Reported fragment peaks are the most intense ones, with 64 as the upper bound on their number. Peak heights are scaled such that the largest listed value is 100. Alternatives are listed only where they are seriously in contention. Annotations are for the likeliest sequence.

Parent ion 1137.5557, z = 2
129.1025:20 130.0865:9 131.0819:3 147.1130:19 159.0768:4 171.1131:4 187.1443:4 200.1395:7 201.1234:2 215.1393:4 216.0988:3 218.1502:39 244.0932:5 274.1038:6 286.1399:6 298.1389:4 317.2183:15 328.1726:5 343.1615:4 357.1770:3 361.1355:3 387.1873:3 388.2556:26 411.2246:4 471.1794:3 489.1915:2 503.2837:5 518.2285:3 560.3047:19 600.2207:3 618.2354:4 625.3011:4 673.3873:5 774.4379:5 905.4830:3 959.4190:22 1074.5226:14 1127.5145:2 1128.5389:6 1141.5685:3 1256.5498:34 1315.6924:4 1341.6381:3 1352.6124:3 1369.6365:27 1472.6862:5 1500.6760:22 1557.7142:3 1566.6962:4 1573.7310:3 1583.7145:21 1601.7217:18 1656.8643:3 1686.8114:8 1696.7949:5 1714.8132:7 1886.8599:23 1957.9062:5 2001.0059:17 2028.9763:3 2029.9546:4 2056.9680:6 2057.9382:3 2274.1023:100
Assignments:
  147.1130 y1+ +K
  218.1502 y2+ +A
  317.2183 y3+ +V
  388.2556 y4+ +A
  503.2837 y5+ +D
  560.3047 y6+ +G
  673.3873 y7+ +I
  774.4379 y8+ +T
  905.4830 y9+ +M
  1315.6924 y13+
  1656.8643 y16+ +QGR
  2001.0059 y19+ +SQE
  159.0768 b2+ +SA
  274.1038 b3+ +D
  361.1355 b4+ +S
  489.1915 b5+ +Q
  618.2354 b6+ +E
  959.4190 b9+ +QGR
  1127.5145 b11+ +PA
  1256.5498 b12+ +E
  1369.6365 b13+ +I
  1500.6760 b14+ +M
  1601.7217 b15+ +T
  1714.8132 b16+ +I
  1886.8599 b18+ +GD
  1957.9062 b19+ +A
  2056.9680 b20+ +V
  129.1025 y1-H2O+
  130.0865 y1-NH3+
  200.1395 y2-H2O+
  201.1234 y2-NH3+
  471.1794 b5-H2O+
  600.2207 b6-H2O+
  1352.6124 b13-NH3+
  1583.7145 b15-H2O+
  1696.7949 b16-H2O+
  131.0819 a2+
  1341.6381 a13+
  1472.6862 a14+
  1573.7310 a15+
  1686.8114 a16+
  2028.9763 a20+
  2274.1023 parent+
  171.1131 internal IG
  187.1443 internal TI-CO
  215.1393 internal TI
  216.0988 internal SQ
  244.0932 internal GDA
  286.1399 internal IGD
  298.1389 internal PAE
  343.1615 internal GDAV
  357.1770 internal IGDA
  387.1873 internal TIGD
  411.2246 internal PAEI
Putative IDs:
- SADSQEQGRPAEIMTIGDAVAK	99%
PTMs: none; Formula: C93H156N28O36S; Calculated monoisotopic mass: 2273.0958 Da; Mass error: +0.5 ppm; Matched intensity: 92%; Backbone bonds with an ion: 17 of 21; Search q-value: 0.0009; Protein match: Glycine--tRNA ligase (LOC118263057, A0A9R0CVK4); Measured neutral mass: 2273.097 Da; Residues whose order the peaks leave open: S1-A2, Q7-R9, P10-A11

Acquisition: Species in the dataset: Spodoptera frugiperda and Trichoplusia ni. The sample: strain: Sf21; material: cells; extract: tryptic peptides, high pH reversed-phase prefractionated; method: MaxQuant Andromeda peak list, HCD FTMS. The digesting enzyme was trypsin. Peaks come from MaxQuant's processed lists, in which most multiply charged fragments are given as 1+.